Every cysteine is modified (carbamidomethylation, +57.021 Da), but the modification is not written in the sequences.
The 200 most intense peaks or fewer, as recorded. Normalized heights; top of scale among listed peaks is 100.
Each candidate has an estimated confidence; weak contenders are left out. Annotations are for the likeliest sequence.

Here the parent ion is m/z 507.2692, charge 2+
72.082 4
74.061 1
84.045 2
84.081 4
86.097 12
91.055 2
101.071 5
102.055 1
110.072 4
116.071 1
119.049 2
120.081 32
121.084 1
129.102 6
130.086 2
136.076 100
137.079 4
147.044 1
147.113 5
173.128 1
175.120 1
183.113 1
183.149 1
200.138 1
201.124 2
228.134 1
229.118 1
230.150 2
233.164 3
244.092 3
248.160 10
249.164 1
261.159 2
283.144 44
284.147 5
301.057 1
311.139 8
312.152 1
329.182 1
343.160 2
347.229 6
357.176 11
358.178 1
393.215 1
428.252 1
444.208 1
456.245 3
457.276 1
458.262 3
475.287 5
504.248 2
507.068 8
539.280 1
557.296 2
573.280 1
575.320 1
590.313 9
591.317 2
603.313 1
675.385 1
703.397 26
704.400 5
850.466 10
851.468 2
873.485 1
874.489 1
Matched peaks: y(1)+ +K 147.113, y(2)+ +T 248.160, y(3)+ +V 347.229, y(4)+ +Q 475.287, y(5)+ +D 590.313, y(6)+ +L 703.397, y(7)+ +F 850.466, b(2)+ +YF 311.139, y(1)-H2O+ 129.102, y(1)-NH3+ 130.086, y(2)-H2O+ 230.150, y(4)-H2O+ 457.276, y(4)-NH3+ 458.262, a(2)+ 283.144, int. VT-CO 173.128, int. VT-H2O 183.113, int. QV-CO 200.138, int. VT 201.124, int. QV 228.134, int. LD 229.118, int. FL-CO 233.164, int. DQ 244.092, int. FL 261.159, int. QVT 329.182, int. DQV 343.160, int. LDQ 357.176, int. DQVT 444.208, int. LDQV 456.245, int. FLDQ 504.248, immonium V 72.082, immonium T 74.061, immonium Q-NH3 84.045, immonium K-NH3 84.081, immonium L/I 86.097, immonium Q 101.071, immonium F 120.081, immonium Y 136.076, immonium F 13C 121.084, immonium Y 13C 137.079, y(2)+ 13C 249.164, a(2)+ 13C 284.147, int. LDQ 13C 358.178, y(5)+ 13C 591.317, y(6)+ 13C 704.400, y(7)+ 13C 851.468
Interpretation: YFLDQVTK [0.99]
PTMs: none; Elemental formula: C48H72N10O14; Matched intensity: 93%

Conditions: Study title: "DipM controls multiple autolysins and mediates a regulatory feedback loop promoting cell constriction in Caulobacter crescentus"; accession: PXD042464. Origin (species): Caulobacter vibrioides. The digest was prepared with trypsin. Instrument and fragmentation method: Q Exactive Plus, HCD.